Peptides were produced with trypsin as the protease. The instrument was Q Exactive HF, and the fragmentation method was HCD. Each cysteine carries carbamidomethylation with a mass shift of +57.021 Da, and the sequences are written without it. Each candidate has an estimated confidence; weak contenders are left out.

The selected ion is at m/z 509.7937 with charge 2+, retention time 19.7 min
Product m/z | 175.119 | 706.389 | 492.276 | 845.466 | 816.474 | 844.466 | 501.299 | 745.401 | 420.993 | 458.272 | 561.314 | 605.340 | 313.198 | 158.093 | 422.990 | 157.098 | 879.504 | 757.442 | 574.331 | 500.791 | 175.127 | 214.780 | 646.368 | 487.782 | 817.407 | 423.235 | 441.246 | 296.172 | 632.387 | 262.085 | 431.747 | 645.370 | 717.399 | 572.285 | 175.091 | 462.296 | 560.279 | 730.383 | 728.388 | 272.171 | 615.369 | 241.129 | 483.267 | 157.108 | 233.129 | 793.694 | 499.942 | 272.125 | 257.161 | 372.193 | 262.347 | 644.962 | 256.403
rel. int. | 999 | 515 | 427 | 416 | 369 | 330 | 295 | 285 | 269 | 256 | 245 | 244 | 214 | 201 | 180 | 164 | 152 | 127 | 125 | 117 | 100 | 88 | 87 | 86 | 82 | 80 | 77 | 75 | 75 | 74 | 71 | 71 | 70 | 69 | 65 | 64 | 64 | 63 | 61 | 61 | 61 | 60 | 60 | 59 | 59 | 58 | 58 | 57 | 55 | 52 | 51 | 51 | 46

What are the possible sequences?
1. GVRTFPSVR (99%)

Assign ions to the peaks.
175.119 -> y1; 458.272 -> y4; 605.340 -> y5; 706.389 -> y6; 431.747 -> y7^2+; 157.098 -> b2; 313.198 -> b3; 561.314 -> b5; 745.401 -> b7; 844.466 -> b8; 157.108 -> y1-H2O; 158.093 -> y1-NH3; 257.161 -> y2-NH3; 441.246 -> y4-NH3; 845.466 -> y7-NH3; 423.235 -> y7-NH3^2+; 296.172 -> b3-NH3; 816.474 -> a8; 500.791 -> prec-H2O^2+

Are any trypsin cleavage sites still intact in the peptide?
Uncut after R3; total 1.

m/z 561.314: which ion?
The peak at m/z 561.314 belongs to b5, i.e. the first 5 residues (GVRTF), charge 1+.

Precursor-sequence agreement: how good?
m/z calculated: 509.7933. Resulting error: +0.9 ppm.